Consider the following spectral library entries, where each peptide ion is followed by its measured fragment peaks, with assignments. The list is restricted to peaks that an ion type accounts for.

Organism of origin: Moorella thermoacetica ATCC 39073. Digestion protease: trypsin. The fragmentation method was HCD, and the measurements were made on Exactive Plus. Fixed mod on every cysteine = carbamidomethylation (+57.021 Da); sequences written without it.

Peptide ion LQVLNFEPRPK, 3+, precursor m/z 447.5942
101.071 6 imm Q
102.055 27 imm E
120.081 57 imm F
129.102 19 y1-H2O
130.086 7 y1-NH3
147.112 11 y1
214.154 11 a2
224.138 6 b2-H2O
225.123 15 b2-NH3
242.149 38 b2
244.165 8 y2
249.162 11 y4²⁺
327.203 8 internal VLN
341.217 15 b3
444.240 6 y7²⁺
497.318 100 y4
500.780 8 y8²⁺
626.362 16 y5
773.428 20 y6
870.443 7 y7-NH3
887.470 33 y7
1000.558 11 y8
P(correct): 0.99

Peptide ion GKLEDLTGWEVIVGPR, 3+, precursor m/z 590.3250
158.092 2 y1-NH3
159.091 44 imm W
175.119 14 y1
185.165 17 internal VI-CO
186.123 11 b2
201.123 8 internal DL-CO
213.159 7 internal VI
216.113 7 internal GW-CO
229.117 5 internal DL
243.134 2 internal LE
244.107 13 internal GW
255.144 10 y2-NH3
271.176 3 y5²⁺
272.171 9 y2
281.196 3 b3-H2O
299.207 2 b3
312.165 17 y3-NH3
316.127 5 internal WE
329.192 75 y3
345.155 3 internal TGW
358.159 5 internal LED
373.149 4 internal GWE
411.234 7 y4-NH3
428.260 100 y4
474.197 2 internal TGWE
525.269 3 b5-H2O
541.344 79 y5
543.278 7 b5
565.278 4 b10²⁺
640.412 61 y6
656.362 8 b6
739.399 3 b7-H2O
751.446 7 y7-H2O
757.406 7 b7
769.454 35 y7
796.417 4 b8-H2O
797.408 3 b8-NH3
814.431 11 b8
955.531 3 y8
982.490 3 b9-H2O
1000.503 16 b9
1012.555 5 y9
1111.545 3 b10-H2O
1129.549 25 b10
1210.603 2 b11-H2O
1228.617 15 b11
P(correct): 0.98

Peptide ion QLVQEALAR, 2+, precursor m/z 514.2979
72.081 100 imm V
84.045 20 imm E-H2O
86.097 67 imm L/I
101.071 27 a1
102.055 7 imm E
112.087 6 imm R-NH3
158.092 7 y1-NH3
175.119 42 y1
214.155 52 a2
224.139 38 b2-H2O
225.123 8 b2-NH3
228.134 14 internal VQ
229.131 5 y2-NH3
242.149 25 b2
246.155 19 y2
258.108 9 internal QE
323.207 11 b3-H2O
324.190 10 b3-NH3
335.187 20 y6-H2O²⁺
341.218 13 b3
359.239 12 y3
430.277 39 y4
505.293 79 precursor-H2O²⁺
541.307 5 y5-H2O
559.319 52 y5
670.351 24 y6-NH3
687.376 68 y6
786.445 72 y7
899.534 6 y8
P(correct): 0.99

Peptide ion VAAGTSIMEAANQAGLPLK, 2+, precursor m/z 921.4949
129.102 20 y1-H2O
130.086 11 y1-NH3
143.118 15 a2
147.113 28 y1
159.076 6 internal GT
171.113 29 b2
183.149 13 internal LP-CO
201.123 7 internal SI
211.144 11 internal LP
212.103 6 internal AGT-H2O
230.113 7 internal AGT
242.149 13 b3
299.171 7 b4
301.151 10 internal AAGT
357.249 100 y3
382.208 15 b5-H2O
469.241 17 b6-H2O
470.334 8 y4
527.356 25 y5
582.326 14 b7-H2O
598.393 19 y6
726.453 7 y7
840.495 24 y8
911.531 28 y9
982.571 38 y10
1111.611 44 y11
1242.649 74 y12
1355.735 21 y13
1442.765 22 y14
P(correct): 0.99